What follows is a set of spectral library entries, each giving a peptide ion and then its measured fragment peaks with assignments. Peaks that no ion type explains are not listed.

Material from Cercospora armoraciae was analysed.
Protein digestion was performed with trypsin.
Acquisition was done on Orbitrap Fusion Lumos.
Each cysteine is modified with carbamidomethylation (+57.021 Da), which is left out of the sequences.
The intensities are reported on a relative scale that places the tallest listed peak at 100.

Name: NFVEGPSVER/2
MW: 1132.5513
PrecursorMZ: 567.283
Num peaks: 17
120.081 42 immonium F
201.124 5 int VE-CO
229.118 5 int VE
234.124 100 a_2
245.093 6 b_2-NH3
262.119 34 b_2
304.161 5 y_2
343.176 8 b_3-H2O
344.159 8 b_3-NH3
361.187 24 b_3
570.288 4 y_5-NH3
587.315 20 y_5
627.310 10 y_6-NH3
644.336 90 y_6
755.369 18 y_7-H2O
773.378 80 y_7
872.447 61 y_8
Conf.: very high, 99%

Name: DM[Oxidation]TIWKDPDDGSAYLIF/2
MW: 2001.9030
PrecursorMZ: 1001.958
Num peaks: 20
120.081 11 immonium F
136.076 100 immonium Y
159.091 31 immonium W
227.175 12 int LI
249.160 15 int YL-CO
263.068 46 b_2
277.155 16 int YL
279.170 19 y_2
315.182 17 int WK
346.106 56 b_3-H2O
364.117 33 b_3
449.207 13 a_4
459.190 45 b_4-H2O
477.204 19 b_4
663.282 15 b_5
680.276 28 b_12-H2O++
689.285 13 b_12++
715.794 20 b_13-H2O++
724.803 13 b_13++
906.400 14 b_7
Conf.: very high, 99%

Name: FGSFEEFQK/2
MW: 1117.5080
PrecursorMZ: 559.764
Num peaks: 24
120.081 100 immonium F
130.085 5 y_1-NH3
177.102 11 a_2
205.097 16 b_2
207.113 10 int SF-CO
235.108 4 int SF
257.161 5 y_2-H2O
258.144 11 y_2-NH3
259.091 6 int EE
274.118 7 b_3-H2O
275.171 5 y_2
276.134 8 int FQ
277.117 7 int FE
292.129 7 b_3
388.149 3 int FEE-H2O
406.161 7 int FEE
422.240 12 y_3
493.197 3 int SFEE
533.271 3 y_4-H2O
551.286 6 y_4
662.309 4 y_5-H2O
680.327 10 y_5
914.433 5 y_7
971.450 8 y_8
Conf.: high, 90%

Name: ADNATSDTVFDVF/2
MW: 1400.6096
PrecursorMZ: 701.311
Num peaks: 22
120.081 100 immonium F
166.086 48 y_1
201.123 6 int TV
215.103 11 int DV
230.076 5 int DN
235.108 7 int FD-CO
263.103 40 int FD
265.155 14 y_2
286.103 11 int TSD-H2O
301.114 20 b_3
304.114 9 int TSD
344.157 6 a_4
362.171 14 y_3-H2O
372.152 12 b_4
455.189 10 b_5-H2O
456.172 5 b_5-NH3
473.199 10 b_5
758.295 12 b_8-H2O
759.286 9 b_8-NH3
776.306 11 b_8
857.360 10 b_9-H2O
875.366 6 b_9
Conf.: very high, 99%